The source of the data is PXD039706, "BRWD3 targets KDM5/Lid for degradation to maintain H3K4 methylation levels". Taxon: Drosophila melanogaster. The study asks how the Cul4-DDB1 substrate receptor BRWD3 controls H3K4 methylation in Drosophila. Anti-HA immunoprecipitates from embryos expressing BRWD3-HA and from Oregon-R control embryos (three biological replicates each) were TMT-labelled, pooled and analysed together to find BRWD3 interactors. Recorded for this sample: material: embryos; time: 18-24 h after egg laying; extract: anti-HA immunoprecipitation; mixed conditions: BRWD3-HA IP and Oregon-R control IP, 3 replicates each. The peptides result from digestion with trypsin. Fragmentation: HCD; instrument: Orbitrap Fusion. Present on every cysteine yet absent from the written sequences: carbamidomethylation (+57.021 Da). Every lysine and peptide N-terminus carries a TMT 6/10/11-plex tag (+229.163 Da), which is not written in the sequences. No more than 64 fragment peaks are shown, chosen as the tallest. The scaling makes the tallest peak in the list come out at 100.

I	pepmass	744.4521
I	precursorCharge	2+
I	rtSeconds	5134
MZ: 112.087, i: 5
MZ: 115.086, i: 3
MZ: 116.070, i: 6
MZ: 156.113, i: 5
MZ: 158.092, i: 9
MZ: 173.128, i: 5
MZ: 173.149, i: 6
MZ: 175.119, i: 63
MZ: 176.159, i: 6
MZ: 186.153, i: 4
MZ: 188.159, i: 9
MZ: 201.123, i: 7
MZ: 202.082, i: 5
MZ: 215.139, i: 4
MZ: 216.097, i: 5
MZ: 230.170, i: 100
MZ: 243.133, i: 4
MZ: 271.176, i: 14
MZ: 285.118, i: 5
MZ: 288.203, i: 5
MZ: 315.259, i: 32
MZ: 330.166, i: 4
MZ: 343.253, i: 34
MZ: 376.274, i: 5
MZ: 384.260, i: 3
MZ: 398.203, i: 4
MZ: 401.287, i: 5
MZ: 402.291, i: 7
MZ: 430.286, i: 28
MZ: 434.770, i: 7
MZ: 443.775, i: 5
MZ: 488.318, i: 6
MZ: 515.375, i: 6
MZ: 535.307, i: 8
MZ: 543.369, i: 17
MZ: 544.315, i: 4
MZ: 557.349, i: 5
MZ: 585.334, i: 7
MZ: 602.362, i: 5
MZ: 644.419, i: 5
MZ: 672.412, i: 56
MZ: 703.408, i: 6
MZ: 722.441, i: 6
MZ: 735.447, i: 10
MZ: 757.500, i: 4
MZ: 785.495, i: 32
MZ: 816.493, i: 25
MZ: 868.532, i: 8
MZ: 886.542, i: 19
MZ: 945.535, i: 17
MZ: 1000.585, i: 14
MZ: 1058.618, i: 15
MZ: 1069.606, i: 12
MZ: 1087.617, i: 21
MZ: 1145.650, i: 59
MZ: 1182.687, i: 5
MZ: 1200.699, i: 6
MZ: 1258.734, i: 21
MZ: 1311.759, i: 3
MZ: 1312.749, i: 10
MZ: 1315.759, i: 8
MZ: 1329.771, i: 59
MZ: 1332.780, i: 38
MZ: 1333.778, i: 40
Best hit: LSIELTNSLLR (0.99)
Molecular formula: C63[13C]4H119N16[15N]O20
Calculated monoisotopic mass: 1486.8922 Da
Error: -1.7 ppm
Backbone bonds with an ion: 10 of 10
Precursor neutral mass: 1486.890 Da
Fragment annotation: {"immonium R-NH3": 112.087, "y1-NH3": 158.092, "internal SI-CO": 173.128, "y1": 175.119, "internal SI": 201.123, "internal NS": 202.082, "internal LT": 215.139, "internal TN": 216.097, "whole tag": 230.170, "internal IE": 243.133, "y2-NH3": 271.176, "y2": 288.203, "a1": 315.259, "internal SIE": 330.166, "b1": 343.253, "y3-NH3": 384.260, "y3": 401.287, "a2": 402.291, "b2": 430.286, "y4": 488.318, "a3": 515.375, "b3": 543.369, "y5-NH3": 585.334, "y5": 602.362, "a4": 644.419, "b4": 672.412, "y6": 703.408, "precursor-H2O++": 735.447, "a5": 757.500, "b5": 785.495, "y7": 816.493, "b6-H2O": 868.532, "b6": 886.542, "y8": 945.535, "b7": 1000.585, "y9": 1058.618, "b8-H2O": 1069.606, "b8": 1087.617, "y10": 1145.650, "b9-H2O": 1182.687, "b9": 1200.699}